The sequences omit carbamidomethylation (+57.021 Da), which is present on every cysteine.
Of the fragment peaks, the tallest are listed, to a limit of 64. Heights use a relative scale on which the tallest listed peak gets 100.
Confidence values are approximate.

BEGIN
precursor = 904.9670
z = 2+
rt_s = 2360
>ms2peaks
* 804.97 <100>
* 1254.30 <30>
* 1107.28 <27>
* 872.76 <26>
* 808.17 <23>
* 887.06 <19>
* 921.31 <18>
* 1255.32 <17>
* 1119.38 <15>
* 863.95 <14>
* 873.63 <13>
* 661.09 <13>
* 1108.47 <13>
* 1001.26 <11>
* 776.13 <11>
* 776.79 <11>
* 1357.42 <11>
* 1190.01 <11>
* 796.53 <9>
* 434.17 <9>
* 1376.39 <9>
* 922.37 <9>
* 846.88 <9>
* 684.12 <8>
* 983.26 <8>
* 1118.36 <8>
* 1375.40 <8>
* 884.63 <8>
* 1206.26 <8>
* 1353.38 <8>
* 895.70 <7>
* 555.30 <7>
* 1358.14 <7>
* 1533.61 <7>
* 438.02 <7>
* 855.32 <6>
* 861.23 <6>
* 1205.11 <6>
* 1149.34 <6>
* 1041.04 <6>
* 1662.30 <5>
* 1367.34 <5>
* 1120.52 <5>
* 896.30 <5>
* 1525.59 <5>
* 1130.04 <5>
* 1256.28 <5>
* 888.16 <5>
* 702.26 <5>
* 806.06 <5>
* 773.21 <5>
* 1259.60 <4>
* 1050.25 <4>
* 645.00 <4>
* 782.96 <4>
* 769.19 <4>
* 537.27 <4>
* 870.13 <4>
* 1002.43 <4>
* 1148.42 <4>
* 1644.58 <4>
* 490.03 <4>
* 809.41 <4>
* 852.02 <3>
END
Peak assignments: 434.17 is y4, 661.09 is y6, 808.17 is y7, 921.31 is y8, 1050.25 is y9, 1107.28 is y10, 1254.30 is y11, 1367.34 is y12, 776.13 is y14(2+), 804.97 is y15(2+), 855.32 is y16(2+), 702.26 is b7, 888.16 is b9, 1001.26 is b10, 1148.42 is b11, 1375.40 is b13, 684.12 is b7-H2O, 870.13 is b9-H2O, 983.26 is b10-H2O, 1357.42 is b13-H2O, 1644.58 is b16-H2O, 895.70 is prec-H2O(2+), 922.37 is y8 13C, 1002.43 is b10 13C, 1108.47 is y10 13C, 1255.32 is y11 13C
Candidate: VTGPSLM[Oxidation]GEIFNISAEK
Confidence: 0.99
Formula: C79H129N19O27S
Monoisotopic mass: 1807.9026 Da
Share of listed intensity explained: 56%
Cleavages seen: 11 of 16
Protein match: N-acetylglucosaminyldiphosphoundecaprenol N-acetyl-beta-D-mannosaminyltransferase (C8U37_10236, A0A2T5IQ26)
Protein's organism: Trichococcus patagoniensis
Neutral mass: 1807.919 Da
Residues the ladder does not order: P4-S5, N12-I13, S14-K17

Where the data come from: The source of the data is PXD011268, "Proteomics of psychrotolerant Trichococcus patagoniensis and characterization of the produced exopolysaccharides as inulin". The sample analysed here came from Trichococcus patagoniensis. Sample conditions: strain: DSM 18806T; material: cells; treatment: growth at 30 °C; extract: French press lysate, in-gel tryptic digest; fraction: gel slice c. Digestion of the proteins employed trypsin. These are CID spectra acquired on LTQ Orbitrap. MS2 resolution: low (0.5 m/z tolerance).